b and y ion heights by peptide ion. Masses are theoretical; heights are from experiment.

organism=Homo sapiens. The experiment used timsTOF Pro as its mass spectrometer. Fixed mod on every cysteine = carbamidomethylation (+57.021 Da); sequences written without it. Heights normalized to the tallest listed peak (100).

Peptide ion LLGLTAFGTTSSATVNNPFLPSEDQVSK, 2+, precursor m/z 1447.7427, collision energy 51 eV
[461.272] 49 y4+
[569.366] 31 b6+
[576.299] 14 y5+
[716.434] 75 b7+
[773.456] 39 b8+
[889.426] 100 y8+
[975.551] 79 b10+
[1002.510] 13 y9+
[1062.583] 52 b11+
[1149.579] 73 y10+
[1149.615] 14 b12+
[1246.631] 58 y11+
[1420.768] 13 b15+
[1474.717] 14 y13+

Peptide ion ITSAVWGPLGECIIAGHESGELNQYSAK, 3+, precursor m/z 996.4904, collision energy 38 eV
[373.208] 75 b4+
[468.245] 44 y4+
[472.277] 100 b5+
[658.356] 71 b6+
[710.329] 49 y13++
[715.377] 54 b7+
[745.847] 24 y14++
[881.951] 29 b17++
[938.947] 36 y17++
[1003.468] 37 y18++
[1009.495] 39 y9+
[1031.979] 23 y19++
[1088.521] 32 y20++
[1096.527] 26 y10+
[1137.047] 8 y21++
[1139.562] 38 b22++
[1165.558] 56 y22++
[1225.570] 8 y11+
[1258.597] 54 y23++
[1260.613] 7 b24++
[1308.132] 40 y24++
[1385.661] 28 b26++
[1419.650] 17 y13+

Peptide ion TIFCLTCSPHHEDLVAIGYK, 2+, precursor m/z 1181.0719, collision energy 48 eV
[215.139] 100 b2+
[310.176] 50 y2+
[367.198] 47 y3+
[480.282] 78 y4+
[551.319] 10 y5+
[736.370] 41 b6+
[763.471] 30 y7+
[1144.600] 11 y10+
[1217.544] 35 b10+

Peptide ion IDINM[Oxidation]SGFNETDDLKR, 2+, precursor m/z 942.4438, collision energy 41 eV
[342.202] 62 b3+
[416.298] 74 y3+
[531.325] 75 y4+
[603.281] 89 b5+
[690.313] 31 b6+
[747.400] 44 y6+
[876.442] 27 y7+
[894.403] 54 b8+
[990.485] 12 y8+
[1008.445] 100 b9+
[1194.575] 12 y10+
[1281.607] 43 y11+

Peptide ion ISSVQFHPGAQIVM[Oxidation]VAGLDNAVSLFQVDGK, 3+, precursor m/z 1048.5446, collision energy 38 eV
[418.230] 21 y4+
[546.288] 44 y5+
[576.793] 40 b11++
[633.336] 55 b12++
[662.351] 29 b6+
[682.870] 50 b13++
[693.357] 24 y6+
[731.880] 50 y14++
[799.410] 18 b7+
[805.922] 68 b15++
[806.441] 19 y7+
[841.440] 90 b16++
[893.473] 63 y8+
[926.493] 52 b18++
[984.006] 35 b19++
[992.541] 36 y9+
[1041.028] 40 b20++
[1063.578] 33 y10+
[1076.546] 100 b21++
[1126.081] 8 b22++
[1173.112] 11 y23++
[1177.621] 19 y11+
[1226.139] 29 b24++
[1315.176] 39 y25++
[1413.236] 24 b27++
[1462.754] 41 y14+

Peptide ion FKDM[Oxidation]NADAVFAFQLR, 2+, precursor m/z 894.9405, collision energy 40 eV
[276.171] 42 b2+
[288.203] 90 y2+
[391.198] 90 b3+
[416.262] 100 y3+
[538.233] 36 b4+
[563.330] 85 y4+
[634.367] 55 y5+
[652.276] 59 b5+
[723.313] 65 b6+
[781.436] 37 y6+
[838.340] 31 b7+
[880.504] 55 y7+
[951.541] 68 y8+
[1008.445] 56 b9+
[1066.568] 14 y9+
[1137.605] 67 y10+
[1226.551] 29 b11+
[1251.648] 35 y11+
[1398.683] 65 y12+
[1513.710] 38 y13+

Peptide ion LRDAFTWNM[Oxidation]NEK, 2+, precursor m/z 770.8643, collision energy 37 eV
[276.155] 10 y2+
[385.219] 100 b3+
[390.198] 65 y3+
[456.257] 26 b4+
[537.234] 52 y4+
[603.325] 40 b5+
[651.277] 79 y5+
[704.373] 75 b6+
[837.356] 63 y6+
[890.452] 36 b7+
[1004.495] 28 b8+
[1085.472] 38 y8+
[1151.530] 22 b9+

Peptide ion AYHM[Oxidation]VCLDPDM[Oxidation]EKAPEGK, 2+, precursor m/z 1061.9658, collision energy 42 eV
[430.230] 48 y4+
[501.267] 27 y5+
[618.270] 55 b5+
[629.362] 29 y6+
[758.404] 10 y7+
[778.301] 28 b6+
[891.385] 30 b7+
[1006.412] 100 b8+
[1117.519] 36 y10+
[1232.546] 9 y11+
[1345.630] 10 y12+

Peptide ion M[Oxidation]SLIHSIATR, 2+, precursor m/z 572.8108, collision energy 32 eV
[276.167] 61 y2+
[347.204] 68 y3+
[348.159] 21 b3+
[460.288] 63 y4+
[461.243] 62 b4+
[547.320] 54 y5+
[598.302] 95 b5+
[684.379] 100 y6+
[685.334] 44 b6+
[797.463] 94 y7+
[798.418] 19 b7+
[869.455] 32 b8+
[910.547] 24 y8+